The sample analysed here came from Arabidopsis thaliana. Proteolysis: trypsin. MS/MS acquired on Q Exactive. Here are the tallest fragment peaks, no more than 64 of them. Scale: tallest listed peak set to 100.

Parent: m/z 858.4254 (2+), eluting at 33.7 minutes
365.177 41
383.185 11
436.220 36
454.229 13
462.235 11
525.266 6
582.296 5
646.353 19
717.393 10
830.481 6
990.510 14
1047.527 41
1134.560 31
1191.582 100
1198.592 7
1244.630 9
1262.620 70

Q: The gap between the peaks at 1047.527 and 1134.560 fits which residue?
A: That is a gap of 87.033, so it matches serine (S) (residue mass 87.032).

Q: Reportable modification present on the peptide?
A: Yes, cyclisation to pyroglutamate on the N-terminus and carbamidomethylation on C10.

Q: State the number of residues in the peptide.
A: Peptide length = 18 residues.

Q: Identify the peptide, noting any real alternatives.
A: [-17.0265]-QAVTAAGSGC[+57.0215]IAALSAER (prob. 0.99)

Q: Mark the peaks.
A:
* 365.177 = b4-H2O
* 383.185 = b4
* 436.220 = b5-H2O
* 454.229 = b5
* 462.235 = y4
* 525.266 = b6
* 582.296 = b7
* 646.353 = y6
* 717.393 = y7
* 830.481 = y8
* 990.510 = y9
* 1047.527 = y10
* 1134.560 = y11
* 1191.582 = y12
* 1244.630 = y13-H2O
* 1262.620 = y13

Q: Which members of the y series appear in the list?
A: y4, y6, y7, y8, y9, y10, y11, y12 and y13.

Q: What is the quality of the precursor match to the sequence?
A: Calc. m/z 858.4227, error +3.2 ppm.

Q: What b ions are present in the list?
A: b4, b5, b6 and b7.

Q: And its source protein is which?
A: NADPH-dependent thioredoxin reductase 3 (NTRC, O22229), residues 372 to 389; it is shared, with other genes numbering 2.